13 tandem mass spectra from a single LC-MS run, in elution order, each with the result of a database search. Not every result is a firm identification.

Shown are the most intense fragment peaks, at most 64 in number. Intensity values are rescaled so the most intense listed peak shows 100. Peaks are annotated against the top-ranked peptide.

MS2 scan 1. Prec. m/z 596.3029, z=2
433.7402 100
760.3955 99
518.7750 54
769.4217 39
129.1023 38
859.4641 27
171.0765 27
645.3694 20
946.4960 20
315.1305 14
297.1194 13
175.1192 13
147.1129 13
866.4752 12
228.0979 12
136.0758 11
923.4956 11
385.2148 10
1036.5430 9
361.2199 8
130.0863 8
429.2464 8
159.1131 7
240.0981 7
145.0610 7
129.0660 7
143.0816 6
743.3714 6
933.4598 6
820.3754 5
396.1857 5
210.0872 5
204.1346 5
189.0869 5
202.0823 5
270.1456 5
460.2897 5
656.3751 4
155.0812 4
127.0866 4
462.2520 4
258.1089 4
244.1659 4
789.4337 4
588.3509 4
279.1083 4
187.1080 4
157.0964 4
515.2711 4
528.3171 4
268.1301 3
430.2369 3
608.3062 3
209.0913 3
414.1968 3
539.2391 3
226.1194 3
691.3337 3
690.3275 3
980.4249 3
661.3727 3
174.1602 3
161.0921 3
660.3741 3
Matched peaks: 175.1192 (y1 +R), 361.2199 (y3 +SV), 460.2897 (y4 +V), 588.3509 (y5 +Q), 645.3694 (y6 +G), 760.3955 (y7 +N[Deamidated]), 859.4641 (y8 +V), 430.2369 (y8²⁺), 946.4960 (y9 +S), 145.0610 (b2 +GS), 743.3714 (y7-NH3), 515.2711 (y10-H2O²⁺), 228.0979 (b3-H2O), 315.1305 (b4-H2O), 414.1968 (b5-H2O)
Proposed sequence: GSTSVN[Deamidated]GQVSVR
ID confidence: almost certain, 99%
Formula: C47H82N16O20; Error: +1.8 ppm; Bond coverage: 9 of 11

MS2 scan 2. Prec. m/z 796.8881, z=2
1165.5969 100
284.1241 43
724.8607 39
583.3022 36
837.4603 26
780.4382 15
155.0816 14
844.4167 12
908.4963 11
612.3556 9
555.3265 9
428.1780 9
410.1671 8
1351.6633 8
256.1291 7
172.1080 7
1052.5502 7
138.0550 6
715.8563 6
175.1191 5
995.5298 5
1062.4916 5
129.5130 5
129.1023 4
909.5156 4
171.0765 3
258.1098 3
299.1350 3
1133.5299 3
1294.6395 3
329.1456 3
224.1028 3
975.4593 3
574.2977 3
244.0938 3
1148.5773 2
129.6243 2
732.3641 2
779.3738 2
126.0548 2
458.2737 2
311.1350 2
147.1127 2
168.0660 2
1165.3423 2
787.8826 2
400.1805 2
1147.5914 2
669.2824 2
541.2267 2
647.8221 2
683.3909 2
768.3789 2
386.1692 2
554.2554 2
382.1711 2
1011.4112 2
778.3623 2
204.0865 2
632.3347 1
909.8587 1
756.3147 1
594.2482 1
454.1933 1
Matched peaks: 175.1191 (y1 +R), 458.2737 (y4 +P[Oxidation]GL), 555.3265 (y5 +P), 683.3909 (y7 +AG), 780.4382 (y8 +P), 837.4603 (y9 +G), 908.4963 (y10 +A), 995.5298 (y11 +S), 1052.5502 (y12 +G), 1165.5969 (y13 +P[Oxidation]), 583.3022 (y13²⁺), 1294.6395 (y14 +E), 647.8221 (y14²⁺), 1351.6633 (y15 +G), 724.8607 (y16²⁺ +P), 768.3789 (y17²⁺ +S), 299.1350 (b4), 428.1780 (b5 +E), 541.2267 (b6 +P[Oxidation]), 756.3147 (b9 +GSA), 1147.5914 (y13-H2O), 1148.5773 (y13-NH3), 574.2977 (y13-H2O²⁺), 715.8563 (y16-H2O²⁺), 224.1028 (b3-H2O), 410.1671 (b5-H2O), 400.1805 (a5), 787.8826 (p-H2O²⁺), 155.0816 (internal PG), 171.0765 (internal P[Oxidation]G), 258.1098 (internal P[Oxidation]GS), 284.1241 (internal PGE), 329.1456 (internal P[Oxidation]GSA), 386.1692 (internal P[Oxidation]GSAG), 454.1933 (internal PGEP[Oxidation]G)
Proposed sequence: GSPGEP[Oxidation]GSAGPAGPP[Oxidation]GLR
ID confidence: more likely than not, 75%
Next best: other - less likely, 25%

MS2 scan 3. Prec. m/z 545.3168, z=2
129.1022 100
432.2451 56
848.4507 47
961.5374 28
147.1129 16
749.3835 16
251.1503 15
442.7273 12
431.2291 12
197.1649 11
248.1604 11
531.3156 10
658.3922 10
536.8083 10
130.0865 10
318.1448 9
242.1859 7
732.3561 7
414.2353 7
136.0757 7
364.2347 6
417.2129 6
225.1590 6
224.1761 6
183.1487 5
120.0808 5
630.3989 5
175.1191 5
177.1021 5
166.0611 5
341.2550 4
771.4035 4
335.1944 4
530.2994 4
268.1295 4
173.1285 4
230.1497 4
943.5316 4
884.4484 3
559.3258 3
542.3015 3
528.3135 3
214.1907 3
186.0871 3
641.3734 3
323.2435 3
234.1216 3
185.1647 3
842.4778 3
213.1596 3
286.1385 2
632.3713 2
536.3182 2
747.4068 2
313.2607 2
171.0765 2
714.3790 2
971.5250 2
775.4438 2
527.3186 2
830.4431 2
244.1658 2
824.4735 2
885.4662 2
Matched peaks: 147.1129 (y1 +K), 248.1604 (y2 +T), 335.1944 (y3 +S), 432.2451 (y4 +P), 531.3156 (y5 +V), 749.3835 (y6 +W[Dioxidation]), 848.4507 (y7 +V), 961.5374 (y8 +L), 242.1859 (b2 +KL), 341.2550 (b3 +V), 559.3258 (b4 +W[Dioxidation]), 658.3922 (b5 +V), 842.4778 (b7 +PS), 943.5316 (b8 +T), 129.1022 (y1-H2O), 130.0865 (y1-NH3), 230.1497 (y2-H2O), 414.2353 (y4-H2O), 732.3561 (y6-NH3), 830.4431 (y7-H2O), 224.1761 (b2-H2O), 225.1590 (b2-NH3), 323.2435 (b3-H2O), 542.3015 (b4-NH3), 824.4735 (b7-H2O), 214.1907 (a2), 313.2607 (a3), 630.3989 (a5), 536.3182 (p-H2O²⁺), 536.8083 (p-NH3²⁺), 185.1647 (internal LV-CO), 213.1596 (internal LV), 268.1295 (internal PST-H2O), 286.1385 (internal PST), 318.1448 (internal VW[Dioxidation]), 417.2129 (internal VW[Dioxidation]V), 431.2291 (internal LVW[Dioxidation]), 530.2994 (internal LVW[Dioxidation]V)
Proposed sequence: KLVW[Dioxidation]VPSTK
ID confidence: highly likely, 90%
Formula: C51H84N12O14; Error: -3.6 ppm; Bond coverage: 8 of 8

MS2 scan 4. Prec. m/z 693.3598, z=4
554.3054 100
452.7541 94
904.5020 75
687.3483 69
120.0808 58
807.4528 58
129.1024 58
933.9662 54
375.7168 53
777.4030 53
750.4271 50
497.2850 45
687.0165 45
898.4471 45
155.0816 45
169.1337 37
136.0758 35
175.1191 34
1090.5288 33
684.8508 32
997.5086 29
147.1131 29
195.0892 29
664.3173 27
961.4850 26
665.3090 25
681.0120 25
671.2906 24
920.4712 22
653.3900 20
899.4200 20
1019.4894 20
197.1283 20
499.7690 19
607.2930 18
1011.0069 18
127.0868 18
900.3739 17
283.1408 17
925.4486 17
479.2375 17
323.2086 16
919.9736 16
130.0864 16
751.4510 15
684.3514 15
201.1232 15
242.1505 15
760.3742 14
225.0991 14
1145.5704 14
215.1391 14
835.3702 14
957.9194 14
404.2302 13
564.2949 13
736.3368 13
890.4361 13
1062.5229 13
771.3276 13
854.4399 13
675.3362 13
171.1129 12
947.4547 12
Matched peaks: 175.1191 (y1 +R), 497.2850 (y5), 554.3054 (y6 +G), 750.4271 (y8 +PV), 375.7168 (y8²⁺), 807.4528 (y9 +G), 404.2302 (y9²⁺), 904.5020 (y10 +P), 452.7541 (y10²⁺), 997.5086 (y22²⁺), 195.0892 (b2 +GH), 479.2375 (b5 +NGL), 607.2930 (b6 +Q), 664.3173 (b7 +G), 777.4030 (b8 +L), 898.4471 (b19²⁺), 933.9662 (b20²⁺ +A), 1011.0069 (b22²⁺ +PG), 760.3742 (b8-NH3), 925.4486 (b20-NH3²⁺), 127.0868 (internal PG-CO), 155.0816 (internal PG), 169.1337 (internal PV-CO), 171.1129 (internal GL), 197.1283 (internal PV), 242.1505 (internal LQ), 283.1408 (internal GAPG)
Proposed sequence: GHNGLQGLP[Oxidation]GLAGLHGDQGAPGPVGPAGPR
ID confidence: less likely, 35%
Next best: other - more likely than not, 65%

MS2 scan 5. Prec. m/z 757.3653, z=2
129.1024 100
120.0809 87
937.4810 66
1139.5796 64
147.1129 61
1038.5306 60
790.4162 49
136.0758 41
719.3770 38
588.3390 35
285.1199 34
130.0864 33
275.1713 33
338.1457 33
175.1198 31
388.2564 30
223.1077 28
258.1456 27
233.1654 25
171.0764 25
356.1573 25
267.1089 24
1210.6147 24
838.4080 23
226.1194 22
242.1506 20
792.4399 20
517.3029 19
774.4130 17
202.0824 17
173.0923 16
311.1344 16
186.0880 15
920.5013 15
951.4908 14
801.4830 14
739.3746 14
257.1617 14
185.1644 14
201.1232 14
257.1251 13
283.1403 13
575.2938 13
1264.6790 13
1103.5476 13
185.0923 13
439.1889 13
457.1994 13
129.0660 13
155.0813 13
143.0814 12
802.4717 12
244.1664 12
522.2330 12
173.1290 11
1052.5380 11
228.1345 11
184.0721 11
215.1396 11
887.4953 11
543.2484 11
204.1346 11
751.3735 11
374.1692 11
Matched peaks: 147.1129 (y1 +K), 275.1713 (y2 +Q), 388.2564 (y3 +L), 517.3029 (y4 +E), 588.3390 (y5 +A), 719.3770 (y6 +M), 790.4162 (y7 +A), 937.4810 (y8 +F), 1038.5306 (y9 +T), 1139.5796 (y10 +T), 1210.6147 (y11 +A), 202.0824 (b3 +GGS), 374.1692 (b5 +TA), 129.1024 (y1-H2O), 130.0864 (y1-NH3), 257.1617 (y2-H2O), 258.1456 (y2-NH3), 184.0721 (b3-H2O), 285.1199 (b4-H2O), 356.1573 (b5-H2O), 155.0813 (internal TA-H2O), 173.0923 (internal TA), 242.1506 (internal LQ), 120.0809 (immonium F)
Proposed sequence: GGSTATTFAMAELQK isolated at M+1
ID confidence: highly likely, 90%
Formula: C64H105N17O23S; Bond coverage: 12 of 14

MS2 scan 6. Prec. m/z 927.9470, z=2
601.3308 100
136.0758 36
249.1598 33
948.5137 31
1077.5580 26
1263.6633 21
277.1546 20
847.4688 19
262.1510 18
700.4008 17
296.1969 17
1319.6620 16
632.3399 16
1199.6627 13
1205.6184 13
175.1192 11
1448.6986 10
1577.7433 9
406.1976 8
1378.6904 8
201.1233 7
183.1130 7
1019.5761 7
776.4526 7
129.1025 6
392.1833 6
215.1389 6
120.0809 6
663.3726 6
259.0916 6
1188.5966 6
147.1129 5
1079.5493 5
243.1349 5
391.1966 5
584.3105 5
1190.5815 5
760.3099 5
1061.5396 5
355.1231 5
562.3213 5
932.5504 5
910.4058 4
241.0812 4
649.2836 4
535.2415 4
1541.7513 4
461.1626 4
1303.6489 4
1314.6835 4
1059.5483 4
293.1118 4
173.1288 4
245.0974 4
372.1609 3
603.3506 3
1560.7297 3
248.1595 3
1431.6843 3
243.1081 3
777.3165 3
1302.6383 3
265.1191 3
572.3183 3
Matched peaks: 175.1192 (y1 +R), 262.1510 (y2 +S), 391.1966 (y3 +E), 601.3308 (y5 +PL), 700.4008 (y6 +V), 847.4688 (y7 +F), 948.5137 (y8 +T), 1077.5580 (y9 +E), 1205.6184 (y10 +Q), 1319.6620 (y11 +N), 1448.6986 (y12 +E), 1577.7433 (y13 +E), 277.1546 (b2 +YL), 406.1976 (b3 +E), 535.2415 (b4 +E), 649.2836 (b5 +N), 584.3105 (y5-NH3), 1059.5483 (y9-H2O), 1188.5966 (y10-NH3), 1302.6383 (y11-NH3), 1431.6843 (y12-NH3), 1560.7297 (y13-NH3), 760.3099 (b6-NH3), 249.1598 (a2), 215.1389 (internal LE-CO), 241.0812 (internal EE-H2O), 243.1081 (internal NQ), 243.1349 (internal LE), 259.0916 (internal EE), 120.0809 (immonium F), 136.0758 (immonium Y), 1303.6489 (y11-NH3 isotope)
Proposed sequence: YLEENQETFVPLESR isolated at M+1
ID confidence: almost certain, 99%
Formula: C82H124N20O29; Bond coverage: 12 of 14

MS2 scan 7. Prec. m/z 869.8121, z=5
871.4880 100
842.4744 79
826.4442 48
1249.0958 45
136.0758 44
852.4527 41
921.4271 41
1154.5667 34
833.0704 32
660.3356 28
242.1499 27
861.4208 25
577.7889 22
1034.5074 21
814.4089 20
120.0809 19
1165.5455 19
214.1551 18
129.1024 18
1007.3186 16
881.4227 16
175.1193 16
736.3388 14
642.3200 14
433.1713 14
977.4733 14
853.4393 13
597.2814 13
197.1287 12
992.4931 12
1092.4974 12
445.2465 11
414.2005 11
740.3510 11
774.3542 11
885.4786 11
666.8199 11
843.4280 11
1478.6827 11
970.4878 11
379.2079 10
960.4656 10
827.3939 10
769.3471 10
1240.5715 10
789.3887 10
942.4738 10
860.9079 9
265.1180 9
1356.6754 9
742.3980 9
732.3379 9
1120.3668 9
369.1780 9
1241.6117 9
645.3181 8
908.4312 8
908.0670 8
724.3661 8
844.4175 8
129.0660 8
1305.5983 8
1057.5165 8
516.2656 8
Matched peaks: 175.1193 (y1 +R), 379.2079 (y3 +GF), 516.2656 (y4 +H), 645.3181 (y5 +E), 774.3542 (y6 +E), 921.4271 (y7 +F), 1034.5074 (y8 +I), 1165.5455 (y9 +M), 1478.6827 (y12 +GQQ), 789.3887 (y13²⁺ +V), 881.4227 (y15²⁺ +PS), 1249.0958 (y22²⁺), 833.0704 (y22³⁺), 445.2465 (b4), 660.3356 (b6 +TN), 814.4089 (b8 +PG), 977.4733 (b9 +Y), 1092.4974 (b10 +D), 1240.5715 (y22-NH3²⁺), 642.3200 (b6-H2O), 740.3510 (b7-NH3), 414.2005 (internal N[Deamidated]GIQ), 433.1713 (internal PGYD), 120.0809 (immonium F), 136.0758 (immonium Y)
Proposed sequence: TPFVTNPGYDTEN[Deamidated]GIQLPGTSHQQPSVGQQMIFEEHGFR
ID confidence: more likely than not, 75%
Next best: TPFVTNPGYDTENGIQLPGTSHQQPSVGQQMIFEEHGFR isolated at M+1 - less likely, 10%; other - less likely, 15%

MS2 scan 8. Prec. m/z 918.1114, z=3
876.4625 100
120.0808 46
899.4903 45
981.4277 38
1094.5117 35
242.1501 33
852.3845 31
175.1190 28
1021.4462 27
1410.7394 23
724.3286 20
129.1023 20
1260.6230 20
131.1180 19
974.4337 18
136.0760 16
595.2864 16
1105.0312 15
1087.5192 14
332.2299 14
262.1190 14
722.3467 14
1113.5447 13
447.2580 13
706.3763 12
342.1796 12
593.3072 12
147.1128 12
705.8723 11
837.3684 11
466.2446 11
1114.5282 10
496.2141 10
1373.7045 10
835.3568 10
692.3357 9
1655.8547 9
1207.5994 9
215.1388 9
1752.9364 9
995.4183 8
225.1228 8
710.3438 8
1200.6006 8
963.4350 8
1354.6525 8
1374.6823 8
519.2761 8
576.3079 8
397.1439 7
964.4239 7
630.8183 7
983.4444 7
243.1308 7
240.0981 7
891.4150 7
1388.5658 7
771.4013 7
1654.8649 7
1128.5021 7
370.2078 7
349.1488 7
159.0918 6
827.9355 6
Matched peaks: 175.1190 (y1 +R), 593.3072 (y5), 722.3467 (y6 +E), 837.3684 (y7 +D), 974.4337 (y8 +H), 1087.5192 (y9 +I), 1200.6006 (y10 +I), 1410.7394 (y12 +PI), 705.8723 (y12²⁺), 1654.8649 (y14 +PF), 827.9355 (y14²⁺), 876.4625 (y15²⁺ +P), 262.1190 (b2 +FN), 349.1488 (b3 +S), 342.1796 (internal PPF), 120.0808 (immonium F), 136.0760 (immonium Y), 706.3763 (y12²⁺ isotope), 1655.8547 (y14 isotope)
Proposed sequence: FNSYNNAGMPPFPIIIHDEPSYAR isolated at M+2
ID confidence: highly likely, 95%
Formula: C126H180N32O36S; Bond coverage: 12 of 23

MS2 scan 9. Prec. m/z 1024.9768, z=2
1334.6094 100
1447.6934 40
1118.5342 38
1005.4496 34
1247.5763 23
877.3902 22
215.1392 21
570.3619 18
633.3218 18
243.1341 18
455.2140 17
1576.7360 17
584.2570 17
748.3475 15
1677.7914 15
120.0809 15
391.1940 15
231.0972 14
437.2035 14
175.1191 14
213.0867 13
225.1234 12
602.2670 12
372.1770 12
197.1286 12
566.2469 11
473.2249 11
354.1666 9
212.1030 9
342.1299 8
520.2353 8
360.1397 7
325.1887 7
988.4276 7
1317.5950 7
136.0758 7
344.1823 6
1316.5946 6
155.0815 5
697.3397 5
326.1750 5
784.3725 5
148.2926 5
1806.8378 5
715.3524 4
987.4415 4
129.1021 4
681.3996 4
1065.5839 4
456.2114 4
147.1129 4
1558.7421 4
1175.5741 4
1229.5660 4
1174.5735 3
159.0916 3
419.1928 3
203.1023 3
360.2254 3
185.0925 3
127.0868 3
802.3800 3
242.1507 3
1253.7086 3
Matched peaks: 175.1191 (y1 +R), 391.1940 (y3 +SE), 520.2353 (y4 +E), 633.3218 (y5 +L), 748.3475 (y6 +D), 877.3902 (y7 +E), 1005.4496 (y8 +Q), 1118.5342 (y9 +L), 1247.5763 (y10 +E), 1334.6094 (y11 +S), 1447.6934 (y12 +I), 1576.7360 (y13 +Q[Deamidated]), 1677.7914 (y14 +T), 1806.8378 (y15 +E), 243.1341 (b2 +EL), 372.1770 (b3 +E), 473.2249 (b4 +T), 602.2670 (b5 +Q[Deamidated]), 715.3524 (b6 +I), 802.3800 (b7 +S), 987.4415 (y8-H2O), 988.4276 (y8-NH3), 1229.5660 (y10-H2O), 1316.5946 (y11-H2O), 225.1234 (b2-H2O), 354.1666 (b3-H2O), 455.2140 (b4-H2O), 584.2570 (b5-H2O), 697.3397 (b6-H2O), 784.3725 (b7-H2O), 215.1392 (a2), 344.1823 (a3), 203.1023 (internal ET-CO), 213.0867 (internal ET-H2O), 231.0972 (internal ET), 242.1507 (internal LQ), 342.1299 (internal ETQ[Deamidated]-H2O), 360.1397 (internal ETQ[Deamidated]), 1317.5950 (y11-H2O isotope)
Proposed sequence: ELETQ[Deamidated]ISELQEDLESER
ID confidence: almost certain, 99%
Formula: C84H137N21O38; Error: -2.1 ppm; Bond coverage: 14 of 16

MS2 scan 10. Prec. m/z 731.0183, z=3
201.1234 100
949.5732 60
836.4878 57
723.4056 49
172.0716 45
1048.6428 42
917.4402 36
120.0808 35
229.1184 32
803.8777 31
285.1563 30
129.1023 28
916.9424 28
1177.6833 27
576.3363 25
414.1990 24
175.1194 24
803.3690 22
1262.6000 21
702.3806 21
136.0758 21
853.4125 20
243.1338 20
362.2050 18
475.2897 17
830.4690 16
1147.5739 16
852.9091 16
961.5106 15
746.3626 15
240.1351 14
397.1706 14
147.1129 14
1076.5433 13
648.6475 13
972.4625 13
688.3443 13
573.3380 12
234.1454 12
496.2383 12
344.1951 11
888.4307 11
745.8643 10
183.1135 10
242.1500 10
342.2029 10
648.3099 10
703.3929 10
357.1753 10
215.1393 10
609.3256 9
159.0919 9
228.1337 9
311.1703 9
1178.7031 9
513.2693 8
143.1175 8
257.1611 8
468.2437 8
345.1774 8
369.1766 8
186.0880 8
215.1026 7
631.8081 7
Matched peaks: 175.1194 (y1 +R), 573.3380 (y5), 702.3806 (y6 +E), 830.4690 (y7 +K), 961.5106 (y8 +M), 1076.5433 (y9 +D), 1147.5739 (y10 +A), 1262.6000 (y11 +D), 631.8081 (y11²⁺), 688.3443 (y12²⁺ +L), 745.8643 (y13²⁺ +D), 803.3690 (y14²⁺ +D), 852.9091 (y15²⁺ +V), 888.4307 (y16²⁺ +A), 916.9424 (y17²⁺ +G), 229.1184 (b2 +DL), 357.1753 (b3 +Q), 414.1990 (b4 +G), 257.1611 (y2-NH3), 972.4625 (y18-NH3²⁺), 397.1706 (b4-NH3), 201.1234 (a2), 228.1337 (internal GAV), 746.3626 (y13²⁺ isotope), 803.8777 (y14²⁺ isotope), 853.4125 (y15²⁺ isotope), 917.4402 (y17²⁺ isotope)
Proposed sequence: DLQGAVDDLDADMKEVEAVR isolated at M+2
ID confidence: almost certain, 99%
Formula: C90H149N25O36S; Bond coverage: 15 of 19

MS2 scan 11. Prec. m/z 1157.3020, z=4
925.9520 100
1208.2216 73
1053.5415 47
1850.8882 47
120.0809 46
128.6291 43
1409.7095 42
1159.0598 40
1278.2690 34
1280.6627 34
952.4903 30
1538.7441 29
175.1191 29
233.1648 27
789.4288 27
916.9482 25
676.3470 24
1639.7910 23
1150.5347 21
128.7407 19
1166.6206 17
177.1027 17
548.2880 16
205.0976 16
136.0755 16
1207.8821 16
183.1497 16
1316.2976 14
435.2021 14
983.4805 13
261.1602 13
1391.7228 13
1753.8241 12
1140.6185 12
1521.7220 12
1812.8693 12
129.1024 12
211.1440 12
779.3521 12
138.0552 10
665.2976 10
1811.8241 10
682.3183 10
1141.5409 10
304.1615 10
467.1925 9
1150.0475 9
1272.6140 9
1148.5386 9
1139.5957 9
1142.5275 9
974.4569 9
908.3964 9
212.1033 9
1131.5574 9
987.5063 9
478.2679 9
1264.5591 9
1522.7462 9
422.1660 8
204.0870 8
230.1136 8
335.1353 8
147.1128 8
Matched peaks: 175.1191 (y1 +R), 304.1615 (y2 +E), 435.2021 (y3 +M), 548.2880 (y4 +L), 676.3470 (y5 +Q), 789.4288 (y6 +L), 952.4903 (y7 +Y), 1053.5415 (y8 +T), 1166.6206 (y9 +L), 1280.6627 (y10 +N), 1409.7095 (y11 +E), 1538.7441 (y12 +E), 1639.7910 (y13 +T), 1753.8241 (y14 +N), 1850.8882 (y15 +P), 925.9520 (y15²⁺), 983.4805 (y16²⁺ +D), 1159.0598 (y19²⁺ +GFF), 1391.7228 (y11-H2O), 1521.7220 (y12-NH3), 916.9482 (y15-H2O²⁺), 974.4569 (y16-H2O²⁺), 1150.0475 (y19-H2O²⁺), 1150.5347 (y19-NH3²⁺), 177.1027 (internal GF-CO), 205.0976 (internal GF), 212.1033 (internal PN), 233.1648 (internal LF-CO), 261.1602 (internal LF), 467.1925 (internal GFFD), 120.0809 (immonium F), 136.0755 (immonium Y)
Proposed sequence: RGLFDEEMNEILTDPSDDTKGFFDPNTEENLTYLQLMER isolated at M+3
ID confidence: more likely than not, 75%
Next best: RGLFDEEMN[Deamidated]EILTDPSDDTKGFFDPNTEENLTYLQLMER isolated at M+2 - less likely, 10%

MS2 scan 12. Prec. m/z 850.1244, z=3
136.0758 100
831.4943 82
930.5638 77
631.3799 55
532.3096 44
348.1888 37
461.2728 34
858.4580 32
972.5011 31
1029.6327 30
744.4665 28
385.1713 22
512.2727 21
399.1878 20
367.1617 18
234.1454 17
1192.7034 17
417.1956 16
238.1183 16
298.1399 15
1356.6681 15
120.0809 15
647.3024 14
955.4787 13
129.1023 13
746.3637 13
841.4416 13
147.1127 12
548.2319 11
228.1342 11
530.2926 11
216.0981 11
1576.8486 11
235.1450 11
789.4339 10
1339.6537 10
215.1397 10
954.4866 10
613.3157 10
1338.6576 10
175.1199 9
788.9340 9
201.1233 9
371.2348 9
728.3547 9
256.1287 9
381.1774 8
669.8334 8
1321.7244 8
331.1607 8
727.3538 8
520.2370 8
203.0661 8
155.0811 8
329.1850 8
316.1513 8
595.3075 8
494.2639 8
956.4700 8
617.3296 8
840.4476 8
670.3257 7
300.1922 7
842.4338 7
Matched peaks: 147.1127 (y1 +K), 234.1454 (y2 +S), 348.1888 (y3 +N), 461.2728 (y4 +L), 532.3096 (y5 +A), 631.3799 (y6 +V), 744.4665 (y7 +I), 831.4943 (y8 +S), 930.5638 (y9 +V), 1029.6327 (y10 +V), 1192.7034 (y11 +Y), 1576.8486 (y15), 788.9340 (y15²⁺), 203.0661 (b2 +N[Deamidated]S), 316.1513 (b3 +I), 417.1956 (b4 +T), 858.4580 (b8), 972.5011 (b9 +N), 1356.6681 (b13), 129.1023 (y1-H2O), 331.1607 (y3-NH3), 298.1399 (b3-H2O), 399.1878 (b4-H2O), 512.2727 (b5-H2O), 613.3157 (b6-H2O), 728.3547 (b7-NH3), 840.4476 (b8-H2O), 954.4866 (b9-H2O), 955.4787 (b9-NH3), 1338.6576 (b13-H2O), 155.0811 (internal PG), 201.1233 (internal SI), 215.1397 (internal IT), 216.0981 (internal TN), 228.1342 (internal NL), 238.1183 (internal PGT-H2O), 256.1287 (internal PGT), 300.1922 (internal VSI), 329.1850 (internal LTN), 385.1713 (internal PGTE), 647.3024 (internal PGTEYV), 136.0758 (immonium Y), 789.4339 (y15²⁺ isotope), 1339.6537 (b13-H2O isotope)
Proposed sequence: N[Deamidated]SITLTNLNPGTEYVVSIVALNSK
ID confidence: almost certain, 99%
Formula: C112H186N28O39; Error: +3.2 ppm; Bond coverage: 16 of 23

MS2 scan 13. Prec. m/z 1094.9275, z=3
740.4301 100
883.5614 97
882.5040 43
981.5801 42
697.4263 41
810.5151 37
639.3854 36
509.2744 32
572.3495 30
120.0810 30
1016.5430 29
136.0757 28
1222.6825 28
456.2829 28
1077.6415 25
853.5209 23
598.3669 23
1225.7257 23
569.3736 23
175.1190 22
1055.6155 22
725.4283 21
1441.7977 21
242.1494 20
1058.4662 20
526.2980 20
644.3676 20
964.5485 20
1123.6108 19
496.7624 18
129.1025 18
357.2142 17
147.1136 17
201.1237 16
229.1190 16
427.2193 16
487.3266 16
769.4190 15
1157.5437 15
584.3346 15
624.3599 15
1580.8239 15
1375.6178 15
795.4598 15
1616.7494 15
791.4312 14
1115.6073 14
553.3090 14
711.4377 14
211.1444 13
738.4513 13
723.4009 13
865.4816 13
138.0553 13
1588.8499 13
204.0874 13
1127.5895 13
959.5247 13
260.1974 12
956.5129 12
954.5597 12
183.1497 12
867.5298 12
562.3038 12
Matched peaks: 147.1136 (y1 +K), 260.1974 (y2 +L), 487.3266 (y4 +NI), 883.5614 (y8), 1225.7257 (y11 +DNI), 1441.7977 (y13 +SE), 1588.8499 (y14 +F), 1123.6108 (b10), 562.3038 (b10²⁺), 1222.6825 (b11 +V), 1580.8239 (b15), 129.1025 (y1-H2O), 569.3736 (y5-NH3), 496.7624 (b9-H2O²⁺), 553.3090 (b10-H2O²⁺), 357.2142 (internal SLVG), 120.0810 (immonium F)
Proposed sequence: QRVPAELESLVGSVDLFSEDNIPSLVNILK isolated at M+1
ID confidence: highly likely, 90%
Formula: C146H241N37O48; Bond coverage: 10 of 29

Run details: Experimental condition: strain: H9c2. Protease: trypsin. Fragmentation was carried out by HCD.